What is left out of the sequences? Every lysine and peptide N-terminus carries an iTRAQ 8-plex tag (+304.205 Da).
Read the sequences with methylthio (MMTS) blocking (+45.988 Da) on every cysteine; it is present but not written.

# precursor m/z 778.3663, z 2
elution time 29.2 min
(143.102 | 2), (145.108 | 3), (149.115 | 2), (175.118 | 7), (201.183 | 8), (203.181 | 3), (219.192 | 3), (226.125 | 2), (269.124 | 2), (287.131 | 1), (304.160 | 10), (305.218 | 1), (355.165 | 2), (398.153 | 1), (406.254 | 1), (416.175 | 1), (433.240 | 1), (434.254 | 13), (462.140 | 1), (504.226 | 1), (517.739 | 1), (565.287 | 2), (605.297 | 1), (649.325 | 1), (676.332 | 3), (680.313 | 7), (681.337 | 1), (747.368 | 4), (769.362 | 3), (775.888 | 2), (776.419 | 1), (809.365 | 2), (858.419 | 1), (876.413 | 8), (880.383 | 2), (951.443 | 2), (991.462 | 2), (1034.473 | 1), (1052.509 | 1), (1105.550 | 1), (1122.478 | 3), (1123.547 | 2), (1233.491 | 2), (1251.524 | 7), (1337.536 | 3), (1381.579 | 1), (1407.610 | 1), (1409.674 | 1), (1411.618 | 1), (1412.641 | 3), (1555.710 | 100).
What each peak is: 175.118 = y1 +R | 304.160 = y2 +E | 605.297 = y5 +TAE | 676.332 = y6 +A | 747.368 = y7 +A | 876.413 = y8 +E | 1122.478 = y10 +MD | 434.254 = b1 +E | 565.287 = b2 +M | 680.313 = b3 +D | 809.365 = b4 +E | 951.443 = b6 +AA | 1123.547 = b8 +TA | 287.131 = y2-NH3 | 416.175 = y3-NH3 | 1034.473 = b7-H2O | 406.254 = a1 | 769.362 = p-H2O++
Assignment: EMDEAATAEER
Confidence: confident
Molecular formula: C55[13C]7H102N17[15N]O26S; Calculated monoisotopic mass: 1554.7139 Da; Intensity explained: 31%; Cleavages seen: 9 of 10; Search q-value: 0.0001; Source protein: Eukaryotic translation initiation factor 4 gamma 1 (EIF4G1, Q04637); Measured neutral mass: 1554.718 Da; Order taken from the database: T7-A8

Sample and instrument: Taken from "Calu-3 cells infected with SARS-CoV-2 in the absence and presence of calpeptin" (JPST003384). The sample analysed here came from Homo sapiens. Recorded for this sample: strain: Calu-3; material: cells. The protease used was trypsin. Acquisition was done on TripleTOF 5600.